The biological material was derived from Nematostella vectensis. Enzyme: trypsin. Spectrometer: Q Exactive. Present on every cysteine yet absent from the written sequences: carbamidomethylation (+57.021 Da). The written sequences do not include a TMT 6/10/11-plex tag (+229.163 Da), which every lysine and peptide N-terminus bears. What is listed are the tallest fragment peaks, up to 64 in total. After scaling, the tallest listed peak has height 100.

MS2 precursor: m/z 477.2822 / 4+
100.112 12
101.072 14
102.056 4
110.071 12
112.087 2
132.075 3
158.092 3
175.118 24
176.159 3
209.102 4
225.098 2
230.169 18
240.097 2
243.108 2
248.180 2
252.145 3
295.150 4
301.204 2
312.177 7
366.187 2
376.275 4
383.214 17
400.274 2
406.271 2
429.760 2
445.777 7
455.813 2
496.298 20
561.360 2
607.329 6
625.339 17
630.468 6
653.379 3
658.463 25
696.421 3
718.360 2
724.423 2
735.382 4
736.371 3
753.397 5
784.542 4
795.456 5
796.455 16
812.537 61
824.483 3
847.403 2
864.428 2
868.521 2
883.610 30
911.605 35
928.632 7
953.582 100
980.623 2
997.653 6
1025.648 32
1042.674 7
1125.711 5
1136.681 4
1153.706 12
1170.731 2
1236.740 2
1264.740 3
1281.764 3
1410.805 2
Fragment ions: [(175.12, "y1 +R"), (312.18, "y2 +H"), (383.21, "y3 +A"), (496.30, "y4 +L"), (625.34, "y5 +E"), (753.40, "y6 +Q"), (301.20, "b1 +A"), (658.46, "b2 +K"), (812.54, "b4 +PG"), (911.61, "b5 +V"), (1025.65, "b6 +N"), (1153.71, "b7 +Q"), (1281.76, "b8 +Q"), (1410.81, "b9 +E"), (158.09, "y1-NH3"), (295.15, "y2-NH3"), (366.19, "y3-NH3"), (607.33, "y5-H2O"), (735.38, "y6-H2O"), (736.37, "y6-NH3"), (864.43, "y7-NH3"), (1136.68, "b7-NH3"), (1264.74, "b8-NH3"), (630.47, "a2"), (784.54, "a4"), (883.61, "a5"), (997.65, "a6"), (1125.71, "a7"), (209.10, "internal AH"), (243.11, "internal NQ"), (101.07, "Imm-Q"), (102.06, "Imm-E"), (110.07, "Imm-H"), (112.09, "Imm-R-NH3"), (230.17, "cleaved tag")]
Match: AKPGVNQQELAHR
Chance of being right: 99%
PTMs: only the fixed ones
Matched intensity: 66%
Backbone bonds with an ion: 11 of 12
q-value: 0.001
Specificity: one end was not made by the enzyme
Order not fixed by the main ion series: P3-G4